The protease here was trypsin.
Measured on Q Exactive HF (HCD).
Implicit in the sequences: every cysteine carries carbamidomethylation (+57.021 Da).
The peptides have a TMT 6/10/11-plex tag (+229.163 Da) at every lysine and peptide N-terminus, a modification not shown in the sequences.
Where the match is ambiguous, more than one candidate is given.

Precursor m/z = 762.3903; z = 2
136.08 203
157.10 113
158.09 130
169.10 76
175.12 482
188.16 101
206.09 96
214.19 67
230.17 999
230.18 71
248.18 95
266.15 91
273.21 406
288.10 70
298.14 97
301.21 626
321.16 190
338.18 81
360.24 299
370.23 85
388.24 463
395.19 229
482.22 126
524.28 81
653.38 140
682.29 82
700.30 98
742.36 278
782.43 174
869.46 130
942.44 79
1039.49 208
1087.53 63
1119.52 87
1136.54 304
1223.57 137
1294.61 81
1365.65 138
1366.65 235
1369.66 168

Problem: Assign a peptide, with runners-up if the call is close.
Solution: ASPPAESMSVYR
Confidence in the match: confident

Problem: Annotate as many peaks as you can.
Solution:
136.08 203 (imm(Y))
157.10 113 (unassigned)
158.09 130 (y1-NH3+)
169.10 76 (PA internal)
175.12 482 (y1+)
188.16 101 (unassigned)
206.09 96 (unassigned)
214.19 67 (unassigned)
230.17 999 (tag ion)
230.18 71 (unassigned)
248.18 95 (unassigned)
266.15 91 (PPA internal)
273.21 406 (a1+)
288.10 70 (unassigned)
298.14 97 (PAE internal)
301.21 626 (b1+)
321.16 190 (y2-NH3+)
338.18 81 (y2+)
360.24 299 (a2+)
370.23 85 (b2-H2O+)
388.24 463 (b2+)
395.19 229 (PPAE internal)
482.22 126 (PPAES internal)
524.28 81 (y4+)
653.38 140 (b5+)
682.29 82 (unassigned)
700.30 98 (unassigned)
742.36 278 (y6+)
782.43 174 (b6+)
869.46 130 (b7+)
942.44 79 (y8+)
1039.49 208 (y9+)
1087.53 63 (b9+)
1119.52 87 (y10-NH3+)
1136.54 304 (y10+)
1223.57 137 (y11+)
1294.61 81 (unassigned)
1365.65 138 (unassigned)
1366.65 235 (unassigned)
1369.66 168 (unassigned)

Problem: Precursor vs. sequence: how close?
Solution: That is an error of +0.5 ppm, since the calculated m/z is 762.3899.